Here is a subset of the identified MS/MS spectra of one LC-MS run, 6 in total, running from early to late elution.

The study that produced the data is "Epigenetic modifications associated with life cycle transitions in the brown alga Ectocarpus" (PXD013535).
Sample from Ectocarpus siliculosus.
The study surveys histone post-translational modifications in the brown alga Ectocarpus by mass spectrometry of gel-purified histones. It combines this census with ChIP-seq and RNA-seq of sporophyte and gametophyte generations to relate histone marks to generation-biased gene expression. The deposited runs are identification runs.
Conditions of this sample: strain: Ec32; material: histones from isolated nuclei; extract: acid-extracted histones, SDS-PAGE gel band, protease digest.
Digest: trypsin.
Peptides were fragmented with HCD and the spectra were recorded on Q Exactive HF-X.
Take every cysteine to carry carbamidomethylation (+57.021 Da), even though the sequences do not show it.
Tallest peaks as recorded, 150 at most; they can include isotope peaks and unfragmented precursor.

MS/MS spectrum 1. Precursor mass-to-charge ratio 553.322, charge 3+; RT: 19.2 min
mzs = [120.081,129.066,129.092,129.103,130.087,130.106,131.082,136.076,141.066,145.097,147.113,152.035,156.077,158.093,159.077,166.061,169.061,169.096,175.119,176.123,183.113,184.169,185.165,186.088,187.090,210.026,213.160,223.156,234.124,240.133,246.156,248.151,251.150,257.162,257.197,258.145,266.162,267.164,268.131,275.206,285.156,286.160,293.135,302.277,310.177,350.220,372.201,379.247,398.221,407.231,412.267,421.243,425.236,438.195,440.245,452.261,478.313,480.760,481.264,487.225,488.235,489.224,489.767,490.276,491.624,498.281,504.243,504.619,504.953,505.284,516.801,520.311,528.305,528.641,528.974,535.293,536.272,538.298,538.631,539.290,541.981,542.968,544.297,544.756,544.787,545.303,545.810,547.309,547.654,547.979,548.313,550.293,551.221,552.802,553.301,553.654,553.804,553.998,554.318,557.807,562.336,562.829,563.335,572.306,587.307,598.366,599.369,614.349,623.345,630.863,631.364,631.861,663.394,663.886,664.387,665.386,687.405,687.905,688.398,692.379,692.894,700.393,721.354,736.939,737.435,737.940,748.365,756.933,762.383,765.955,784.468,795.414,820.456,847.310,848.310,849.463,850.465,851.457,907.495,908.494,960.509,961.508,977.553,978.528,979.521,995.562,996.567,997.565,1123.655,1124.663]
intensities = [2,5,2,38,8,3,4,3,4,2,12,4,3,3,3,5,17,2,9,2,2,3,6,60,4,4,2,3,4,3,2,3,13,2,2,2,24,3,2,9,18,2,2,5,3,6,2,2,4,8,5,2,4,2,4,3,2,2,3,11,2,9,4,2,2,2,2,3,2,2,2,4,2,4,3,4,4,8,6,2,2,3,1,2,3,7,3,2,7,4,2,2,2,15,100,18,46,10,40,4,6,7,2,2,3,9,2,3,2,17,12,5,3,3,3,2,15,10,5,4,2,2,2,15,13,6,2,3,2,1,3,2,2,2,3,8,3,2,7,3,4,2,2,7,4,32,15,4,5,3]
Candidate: GQVIHKPNSVSVHKK
Confidence: 0.99
Close rivals: n/a
Molecular formula: C73H124N24O20
Protein: Elongation factor Tu, chloroplastic (Tuf1, D8LDT2)
Neutral mass: 1656.944 Da
Residues the ladder does not order: G1-Q2, P7-N8, S11-V12
Ions assigned:
ion	m/z
y_1-H2O+	129.103
y_1-NH3+	130.087
y_1-H2O+ 13C	130.106
y_1+	147.113
a_2+	158.093
b_2-NH3+	169.061
int. VI-CO	185.165
b_2+	186.088
b_2+ 13C	187.090
int. VI	213.160
int. IH-CO	223.156
int. IH	251.150
a_3+	257.162
y_2-H2O+	257.197
int. HK	266.162
int. HK 13C	267.164
b_3-NH3+	268.131
y_2+	275.206
b_3+	285.156
b_3+ 13C	286.160
int. VIH	350.220
int. IHK	379.247
y_3+	412.267
int. SVHK	452.261
int. VIHK	478.313
b_9++	481.264
y_9-NH3++	489.767
y_9++	498.281
b_5+	535.293
y_10++	562.336
y_5+	598.366
y_5+ 13C	599.369
y_11++	630.863
y_11++ 13C	631.364
y_11++ 13C2	631.861
b_6+	663.394
y_12++	687.405
y_12++ 13C	687.905
b_13++	692.379
y_13++	736.939
y_13++ 13C	737.435
y_13++ 13C2	737.940
y_7+	784.468
y_9-H2O+	977.553
y_9-NH3+	978.528
y_9+	995.562
y_9+ 13C	996.567
y_9+ 13C2	997.565
y_10+	1123.655
y_10+ 13C	1124.663

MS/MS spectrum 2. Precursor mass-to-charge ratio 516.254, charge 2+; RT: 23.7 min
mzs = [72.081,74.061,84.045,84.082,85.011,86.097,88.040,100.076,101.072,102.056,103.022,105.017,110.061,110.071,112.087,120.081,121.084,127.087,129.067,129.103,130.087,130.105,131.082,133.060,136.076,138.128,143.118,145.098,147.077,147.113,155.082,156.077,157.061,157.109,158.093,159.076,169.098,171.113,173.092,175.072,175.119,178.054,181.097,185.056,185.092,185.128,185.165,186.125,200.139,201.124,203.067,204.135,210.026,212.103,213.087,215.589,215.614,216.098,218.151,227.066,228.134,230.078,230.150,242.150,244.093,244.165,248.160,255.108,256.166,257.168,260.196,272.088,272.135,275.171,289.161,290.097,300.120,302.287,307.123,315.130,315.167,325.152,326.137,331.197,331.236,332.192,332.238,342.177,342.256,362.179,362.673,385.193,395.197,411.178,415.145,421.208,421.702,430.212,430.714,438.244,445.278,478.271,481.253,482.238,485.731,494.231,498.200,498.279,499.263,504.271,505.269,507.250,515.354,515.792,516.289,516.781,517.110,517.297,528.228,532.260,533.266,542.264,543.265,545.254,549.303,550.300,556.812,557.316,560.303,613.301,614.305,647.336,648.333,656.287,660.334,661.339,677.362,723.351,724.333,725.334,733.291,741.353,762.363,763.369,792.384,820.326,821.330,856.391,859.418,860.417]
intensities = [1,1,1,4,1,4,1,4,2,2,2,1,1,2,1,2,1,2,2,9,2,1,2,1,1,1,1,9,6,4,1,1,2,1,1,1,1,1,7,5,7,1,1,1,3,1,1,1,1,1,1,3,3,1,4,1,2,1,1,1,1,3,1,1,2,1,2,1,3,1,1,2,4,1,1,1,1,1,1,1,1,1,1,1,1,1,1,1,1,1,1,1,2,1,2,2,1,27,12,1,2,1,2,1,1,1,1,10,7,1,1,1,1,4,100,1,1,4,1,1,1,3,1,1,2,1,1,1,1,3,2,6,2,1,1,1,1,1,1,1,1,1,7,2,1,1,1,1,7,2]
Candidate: ATPDSDLQGK
Confidence: 0.99
Close rivals: n/a
Molecular formula: C42H70N12O18
Protein: H(+)-exporting diphosphatase (inorganic, D8LF95)
Neutral mass: 1030.493 Da
Residues the ladder does not order: A1-T2
Ions assigned:
ion	m/z
imm. T	74.061
imm. Q-NH3	84.045
imm. K-NH3	84.082
imm. L/I	86.097
imm. D	88.040
imm. Q	101.072
y_1-H2O+	129.103
y_1-NH3+	130.087
y_1-H2O+ 13C	130.105
a_2+	145.098
y_1+	147.113
b_2-H2O+	155.082
b_2+	173.092
y_2-H2O+	186.125
y_2+	204.135
a_3+	242.150
int. PDS	300.120
y_3-NH3+	315.167
y_3+	332.192
int. PDSD	415.145
y_8-H2O++	421.208
y_8-NH3++	421.702
y_8++	430.212
y_8++ 13C	430.714
y_4+	445.278
p-H2O++	507.250
int. PDSDL	528.228
y_5+	560.303
y_6+	647.336
y_6+ 13C	648.333
int. PDSDLQ	656.287
y_7+	762.363
y_7+ 13C	763.369
y_8+	859.418
y_8+ 13C	860.417
Probably co-isolated: SSDQAFM(ox)TK/2 at m/z 515.73, with b_2+ 175.072, y_2+ 248.160, b_3+ 290.097, y_3+ 395.197, y_4+ 542.264, y_5+ 613.301, y_7+ 856.391

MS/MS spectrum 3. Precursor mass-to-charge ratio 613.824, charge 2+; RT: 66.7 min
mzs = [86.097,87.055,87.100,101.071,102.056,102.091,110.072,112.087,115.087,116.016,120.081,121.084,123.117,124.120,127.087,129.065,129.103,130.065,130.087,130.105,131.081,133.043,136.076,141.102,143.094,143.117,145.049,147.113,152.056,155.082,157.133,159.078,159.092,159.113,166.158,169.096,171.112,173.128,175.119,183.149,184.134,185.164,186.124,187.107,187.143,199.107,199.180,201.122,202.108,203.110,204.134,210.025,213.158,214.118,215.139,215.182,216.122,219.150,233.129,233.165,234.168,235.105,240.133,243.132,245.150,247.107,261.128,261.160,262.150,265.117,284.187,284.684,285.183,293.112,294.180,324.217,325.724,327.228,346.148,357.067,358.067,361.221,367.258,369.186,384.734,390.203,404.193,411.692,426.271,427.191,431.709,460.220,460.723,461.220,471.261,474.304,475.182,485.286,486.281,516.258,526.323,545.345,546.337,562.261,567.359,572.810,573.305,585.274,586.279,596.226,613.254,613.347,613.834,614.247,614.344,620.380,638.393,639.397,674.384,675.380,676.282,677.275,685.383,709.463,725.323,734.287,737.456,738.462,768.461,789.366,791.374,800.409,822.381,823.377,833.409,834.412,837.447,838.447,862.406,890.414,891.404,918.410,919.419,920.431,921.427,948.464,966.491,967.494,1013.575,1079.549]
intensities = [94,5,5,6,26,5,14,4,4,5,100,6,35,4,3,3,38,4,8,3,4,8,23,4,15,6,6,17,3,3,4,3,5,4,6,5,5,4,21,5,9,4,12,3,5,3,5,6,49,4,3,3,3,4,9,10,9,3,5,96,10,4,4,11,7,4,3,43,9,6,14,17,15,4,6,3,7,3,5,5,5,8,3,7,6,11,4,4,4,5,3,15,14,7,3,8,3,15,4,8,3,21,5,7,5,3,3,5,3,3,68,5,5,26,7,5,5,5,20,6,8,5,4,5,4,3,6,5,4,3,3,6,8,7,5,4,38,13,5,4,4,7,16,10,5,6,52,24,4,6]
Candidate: FLEYEALVSR
Confidence: 0.99
Close rivals: n/a
Molecular formula: C57H87N13O17
Protein: Cyclic nucleotide-binding domain-containing protein (Esi_0173_0022, D7FN16)
Neutral mass: 1225.633 Da
Residues the ladder does not order: F1-L2
Ions assigned:
ion	m/z
imm. L/I	86.097
imm. L/I 13C	87.100
imm. E	102.056
imm. R-NH3	112.087
imm. F	120.081
imm. F 13C	121.084
imm. Y	136.076
int. VS-CO	159.113
int. VS-H2O	169.096
y_1+	175.119
int. LV-CO	185.164
int. VS	187.107
int. LV	213.158
int. LE-CO	215.139
a_2+	233.165
a_2+ 13C	234.168
int. LE	243.132
b_2+	261.160
y_2+	262.150
int. EY-CO	265.117
int. EY	293.112
y_3+	361.221
b_3+	390.203
y_4+	474.304
y_5+	545.345
y_6+	674.384
y_7+	837.447
y_7+ 13C	838.447
y_8+	966.491
y_8+ 13C	967.494

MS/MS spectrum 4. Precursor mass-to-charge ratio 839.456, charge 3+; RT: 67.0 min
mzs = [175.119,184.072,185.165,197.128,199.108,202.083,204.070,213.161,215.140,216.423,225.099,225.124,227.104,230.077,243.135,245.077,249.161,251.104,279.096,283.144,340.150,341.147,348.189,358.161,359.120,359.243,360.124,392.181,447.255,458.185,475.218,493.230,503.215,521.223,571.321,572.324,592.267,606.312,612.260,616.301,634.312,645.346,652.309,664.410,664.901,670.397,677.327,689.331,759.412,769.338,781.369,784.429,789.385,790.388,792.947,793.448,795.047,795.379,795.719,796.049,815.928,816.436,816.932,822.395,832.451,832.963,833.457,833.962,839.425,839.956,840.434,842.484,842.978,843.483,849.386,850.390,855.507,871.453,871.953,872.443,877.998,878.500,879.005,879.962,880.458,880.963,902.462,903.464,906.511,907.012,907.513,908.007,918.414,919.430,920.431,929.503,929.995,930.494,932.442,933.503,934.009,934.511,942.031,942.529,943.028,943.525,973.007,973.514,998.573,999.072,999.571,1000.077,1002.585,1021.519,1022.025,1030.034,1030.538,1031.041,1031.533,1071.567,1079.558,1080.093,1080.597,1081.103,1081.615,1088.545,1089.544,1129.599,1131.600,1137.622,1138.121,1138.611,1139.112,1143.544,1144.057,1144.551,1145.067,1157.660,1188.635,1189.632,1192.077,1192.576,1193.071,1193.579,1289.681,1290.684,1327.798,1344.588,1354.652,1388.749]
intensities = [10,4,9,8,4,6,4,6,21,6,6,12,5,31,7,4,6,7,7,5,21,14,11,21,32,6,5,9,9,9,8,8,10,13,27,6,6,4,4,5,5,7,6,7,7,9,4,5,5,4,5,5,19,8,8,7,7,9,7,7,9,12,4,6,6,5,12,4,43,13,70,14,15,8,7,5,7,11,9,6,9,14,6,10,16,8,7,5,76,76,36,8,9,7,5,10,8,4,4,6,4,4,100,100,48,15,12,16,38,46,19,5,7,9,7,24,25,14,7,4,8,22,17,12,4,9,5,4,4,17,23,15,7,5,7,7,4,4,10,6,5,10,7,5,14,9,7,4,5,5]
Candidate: ELDYLAGAVQEPKRPFAAIVGGSK
Confidence: 0.90
Close rivals: n/a
Molecular formula: C114H182N30O34
Protein: Phosphoglycerate kinase (Esi_0151_0005, D8LFP9)
Neutral mass: 2515.346 Da
Residues the ladder does not order: E1-L2, Q10-E11, P12-I19, G21-K24
Ions assigned:
ion	m/z
int. GGS-H2O	184.072
int. IV-CO	185.165
int. EP-CO	199.108
int. GGS	202.083
int. IV	213.161
a_2+	215.140
b_2-H2O+	225.124
int. EP	227.104
b_2+	243.135
int. DY-CO	251.104
int. DY	279.096
b_3-H2O+	340.150
y_4+	348.189
b_3+	358.161
int. LDY	392.181
y_5+	447.255
a_4+	493.230
b_4-H2O+	503.215
b_4+	521.223
a_5+	606.312
b_5-H2O+	616.301
b_5+	634.312
y_13++	664.410
y_15-NH3++	784.429
y_15++	792.947
y_15++ 13C	793.448
y_9-NH3+	832.451
p-H2O+++	833.457
y_16++	842.484
y_16++ 13C	842.978
y_16++ 13C2	843.483
y_17++	877.998
y_17++ 13C	878.500
y_17++ 13C2	879.005
y_18++	906.511
y_18++ 13C	907.012
y_18++ 13C2	907.513
y_18++ 13C3	908.007
y_10-NH3+	929.503
y_19-NH3++	933.503
y_19-NH3++ 13C	934.009
y_19-NH3++ 13C2	934.511
y_19++	942.031
y_19++ 13C	942.529
y_19++ 13C2	943.028
y_19++ 13C3	943.525
y_20++	998.573
y_20++ 13C	999.072
y_20++ 13C2	999.571
y_20++ 13C3	1000.077
y_21++	1080.093
y_21++ 13C	1080.597
y_21++ 13C2	1081.103
y_22++	1137.622
y_22++ 13C	1138.121
y_13+	1327.798

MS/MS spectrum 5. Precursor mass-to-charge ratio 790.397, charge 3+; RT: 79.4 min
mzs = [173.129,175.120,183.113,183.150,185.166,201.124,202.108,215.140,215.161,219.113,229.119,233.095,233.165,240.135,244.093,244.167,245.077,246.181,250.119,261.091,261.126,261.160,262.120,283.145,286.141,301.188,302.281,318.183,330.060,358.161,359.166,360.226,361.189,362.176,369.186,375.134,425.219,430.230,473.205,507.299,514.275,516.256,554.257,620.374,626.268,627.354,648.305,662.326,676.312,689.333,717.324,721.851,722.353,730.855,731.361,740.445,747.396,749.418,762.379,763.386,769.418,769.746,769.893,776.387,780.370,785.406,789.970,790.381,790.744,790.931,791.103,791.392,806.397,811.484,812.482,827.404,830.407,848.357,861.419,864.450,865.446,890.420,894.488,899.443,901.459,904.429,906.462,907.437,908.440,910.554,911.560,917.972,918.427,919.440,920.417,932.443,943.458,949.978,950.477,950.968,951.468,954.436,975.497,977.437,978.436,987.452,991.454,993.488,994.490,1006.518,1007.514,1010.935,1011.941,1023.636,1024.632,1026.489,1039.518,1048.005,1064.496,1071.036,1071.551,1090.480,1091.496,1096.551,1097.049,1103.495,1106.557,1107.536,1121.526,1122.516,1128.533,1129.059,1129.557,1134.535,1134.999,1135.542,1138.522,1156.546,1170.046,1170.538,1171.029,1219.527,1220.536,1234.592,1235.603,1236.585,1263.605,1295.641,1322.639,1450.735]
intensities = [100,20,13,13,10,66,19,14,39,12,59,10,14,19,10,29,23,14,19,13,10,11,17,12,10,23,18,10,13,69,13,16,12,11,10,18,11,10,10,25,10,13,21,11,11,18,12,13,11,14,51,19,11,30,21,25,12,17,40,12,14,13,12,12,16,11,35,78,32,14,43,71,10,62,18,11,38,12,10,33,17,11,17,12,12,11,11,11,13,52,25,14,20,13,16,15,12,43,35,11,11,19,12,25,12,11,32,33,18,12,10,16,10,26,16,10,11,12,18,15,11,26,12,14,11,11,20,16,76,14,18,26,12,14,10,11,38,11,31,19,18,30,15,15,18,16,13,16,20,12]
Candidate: IDEITM(ox)LSKSELEDEIFNVK
Confidence: 0.99
Close rivals: n/a
Molecular formula: C103H169N23O38S
Protein: Large ribosomal subunit protein uL29c (rpl29, D1J744)
Neutral mass: 2368.169 Da
Residues the ladder does not order: M6-S8, V19-K20
Ions assigned:
ion	m/z
a_2+	201.124
b_2+	229.119
y_2+	246.181
b_3+	358.161
b_3+ 13C	359.166
y_3+	360.226
int. FNV	361.189
int. ITM(ox)	362.176
y_4+	507.299
y_5+	620.374
y_6+	749.418
y_7+	864.450
y_7+ 13C	865.446
y_15++	899.443
y_16-CH4SO++	917.972
y_16++	949.978
y_16++ 13C	950.477
y_8-H2O+	975.497
y_8+	993.488
y_8+ 13C	994.490
y_17++	1006.518
y_18++	1071.036
y_19-CH4SO++	1096.551
y_19-CH4SO++ 13C	1097.049
y_9+	1106.557
y_19++	1128.533
y_10+	1235.603
b_11+	1263.605
y_11+	1322.639
y_12+	1450.735
Probably co-isolated: RAGEM(ox)TADEIEKLVAIIQNPR/3 at m/z 790.75, with y_1+ 175.120, y_4+ 514.275, y_5+ 627.354, y_6+ 740.445, b_8+ 848.357, y_9+ 1023.636, b_10+ 1090.480, b_11+ 1219.527

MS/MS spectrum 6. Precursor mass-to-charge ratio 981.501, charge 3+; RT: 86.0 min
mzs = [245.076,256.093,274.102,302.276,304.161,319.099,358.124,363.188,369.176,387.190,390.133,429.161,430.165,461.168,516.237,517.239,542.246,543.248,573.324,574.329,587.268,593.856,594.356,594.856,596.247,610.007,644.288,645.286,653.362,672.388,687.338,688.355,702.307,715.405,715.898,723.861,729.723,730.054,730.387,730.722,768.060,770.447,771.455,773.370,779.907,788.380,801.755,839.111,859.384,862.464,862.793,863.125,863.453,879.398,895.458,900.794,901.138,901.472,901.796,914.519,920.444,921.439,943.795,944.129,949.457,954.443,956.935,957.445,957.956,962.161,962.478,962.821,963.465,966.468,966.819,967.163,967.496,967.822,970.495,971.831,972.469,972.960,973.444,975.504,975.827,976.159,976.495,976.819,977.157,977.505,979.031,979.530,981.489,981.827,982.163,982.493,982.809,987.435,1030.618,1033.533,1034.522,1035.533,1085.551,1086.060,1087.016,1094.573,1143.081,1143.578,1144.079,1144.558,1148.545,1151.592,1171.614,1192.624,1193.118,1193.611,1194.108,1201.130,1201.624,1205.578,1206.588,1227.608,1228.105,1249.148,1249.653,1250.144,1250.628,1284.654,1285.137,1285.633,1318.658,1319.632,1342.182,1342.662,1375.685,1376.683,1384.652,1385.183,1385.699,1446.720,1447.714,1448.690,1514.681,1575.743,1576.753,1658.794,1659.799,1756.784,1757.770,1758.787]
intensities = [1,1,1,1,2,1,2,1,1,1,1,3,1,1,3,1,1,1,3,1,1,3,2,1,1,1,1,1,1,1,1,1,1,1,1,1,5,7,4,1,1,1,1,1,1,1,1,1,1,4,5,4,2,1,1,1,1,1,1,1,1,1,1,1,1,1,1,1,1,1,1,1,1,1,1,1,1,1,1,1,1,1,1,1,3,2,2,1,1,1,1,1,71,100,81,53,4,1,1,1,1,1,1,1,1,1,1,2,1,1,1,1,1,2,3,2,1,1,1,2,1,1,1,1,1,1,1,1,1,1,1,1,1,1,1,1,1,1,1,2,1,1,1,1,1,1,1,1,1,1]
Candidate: (ac)-AEDAIVDTEELREQDRFLPIANISR
Confidence: 0.99
Close rivals: n/a
Molecular formula: C126H204N36O45
Protein: Histone-like transcription factor (Esi_0201_0037, D8LI33)
Neutral mass: 2941.481 Da
Residues the ladder does not order: A1-D3, D7-E9, L11-R12, Q14-D15, F17-L18, P19-A21, I23-R25
Ions assigned:
ion	m/z
b_3+	358.124
b_4+	429.161
b_4+ 13C	430.165
b_5+	542.246
b_5+ 13C	543.248
y_10++	593.856
y_10++ 13C	594.356
y_10++ 13C2	594.856
y_12++	715.405
y_7+	770.447
y_13++	779.907
y_22+++	862.464
y_22+++ 13C	862.793
y_22+++ 13C2	863.125
y_22+++ 13C3	863.453
y_15++	914.519
b_16++	956.935
p-H2O+++	975.504
p-NH3+++	975.827
p-NH3+++ 13C	976.159
p-NH3+++ 13C2	976.495
y_16++	979.031
y_16++ 13C	979.530
y_9+	1030.618
y_18-NH3++	1085.551
y_18-NH3++ 13C	1086.060
b_18++	1087.016
y_19-NH3++	1143.081
y_19-NH3++ 13C	1143.578
y_19-NH3++ 13C2	1144.079
y_19++	1151.592
y_20-NH3++	1192.624
y_20-NH3++ 13C	1193.118
y_20-NH3++ 13C2	1193.611
y_20-NH3++ 13C3	1194.108
y_20++	1201.130
y_20++ 13C	1201.624
b_21++	1227.608
b_21++ 13C	1228.105
y_21-NH3++	1249.148
y_21-NH3++ 13C	1249.653
y_21-NH3++ 13C2	1250.144
b_22++	1284.654
y_23-NH3++	1342.182
b_24-H2O++	1375.685
b_12+	1384.652
b_15+	1756.784